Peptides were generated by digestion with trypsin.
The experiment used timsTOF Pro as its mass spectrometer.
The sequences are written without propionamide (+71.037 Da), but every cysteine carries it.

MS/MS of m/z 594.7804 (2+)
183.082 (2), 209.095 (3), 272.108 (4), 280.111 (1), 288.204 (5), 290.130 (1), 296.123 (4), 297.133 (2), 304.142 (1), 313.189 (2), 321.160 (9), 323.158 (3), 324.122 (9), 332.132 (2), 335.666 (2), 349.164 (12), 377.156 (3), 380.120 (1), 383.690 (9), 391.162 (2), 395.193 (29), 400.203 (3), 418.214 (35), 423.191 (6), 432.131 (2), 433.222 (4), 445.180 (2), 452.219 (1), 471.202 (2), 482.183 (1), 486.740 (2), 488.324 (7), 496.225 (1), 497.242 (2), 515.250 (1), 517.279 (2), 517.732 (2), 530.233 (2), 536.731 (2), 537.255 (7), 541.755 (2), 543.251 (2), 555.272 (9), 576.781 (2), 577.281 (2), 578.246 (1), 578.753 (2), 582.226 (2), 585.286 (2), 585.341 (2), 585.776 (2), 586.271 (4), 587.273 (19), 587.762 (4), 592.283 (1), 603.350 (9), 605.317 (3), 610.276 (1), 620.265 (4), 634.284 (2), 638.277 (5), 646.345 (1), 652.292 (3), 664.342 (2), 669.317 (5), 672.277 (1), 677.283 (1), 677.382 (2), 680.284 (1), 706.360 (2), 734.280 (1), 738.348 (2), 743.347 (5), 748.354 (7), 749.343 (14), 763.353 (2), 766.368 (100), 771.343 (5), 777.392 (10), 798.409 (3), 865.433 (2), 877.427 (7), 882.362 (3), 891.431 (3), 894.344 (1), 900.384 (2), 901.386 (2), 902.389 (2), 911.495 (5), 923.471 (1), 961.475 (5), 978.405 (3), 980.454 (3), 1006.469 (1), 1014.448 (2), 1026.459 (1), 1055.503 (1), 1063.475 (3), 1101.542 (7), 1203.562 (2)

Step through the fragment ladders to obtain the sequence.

In neutral form, the 2+ precursor at m/z 594.7804 has a mass of 1187.546 Da.

With water plus a proton (19.018) as the starting point, the y ladder from the C-terminus reads:
y2 321.160: +302.142 = possibly C(+71.04) + K (order not shown)
y3 418.214: +97.054 = P
y4 555.272: +137.058 = H
y5 669.317: +114.045 = N
y6 766.368: +97.051 = P
y7 865.433: +99.065 = V
y8 980.454: +115.021 = D
MH+ minus the last y ion: 208.10 = possibly A + H (order not shown)

b series read N-terminus first; origin at a proton (1.007):
b2 209.095: +208.088 = possibly A + H (order not shown)
b3 324.122: +115.027 = D
b4 423.191: +99.069 = V
b6 634.284: +211.093 = possibly N + P (order not shown)
b7 771.343: +137.059 = H
The last b ion falls 399.20 short of MH+ minus water, which corresponds to a gap, not read here

From these steps alone: (208.088 Da)DVPNHP(302.142 Da).

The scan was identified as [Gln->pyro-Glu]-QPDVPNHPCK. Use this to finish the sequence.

[Gln->pyro-Glu]-QP accounts for the 208.088 gap (calc. 208.085).
C[Propionamide]K accounts for the 302.142 gap (calc. 302.141).
The whole peptide comes to 1187.539 Da, against 1187.546 measured.

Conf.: almost certain
Assigned peaks: b2 209.095; internal PC 272.108; a3 296.123; y2 321.160; b3 324.122; internal PNH 349.164; y6^2 383.690; a4 395.193; y3-18 400.203; y3 418.214; b4 423.191; y7^2 433.222; y4 555.272; parent-18^2 585.776; parent-17^2 586.271; internal PNHPC 620.265; b6 634.284; y5-17 652.292; y5 669.317; a7 743.347; y6-17 749.343; y6 766.368; b7 771.343; y7 865.433; y8 980.454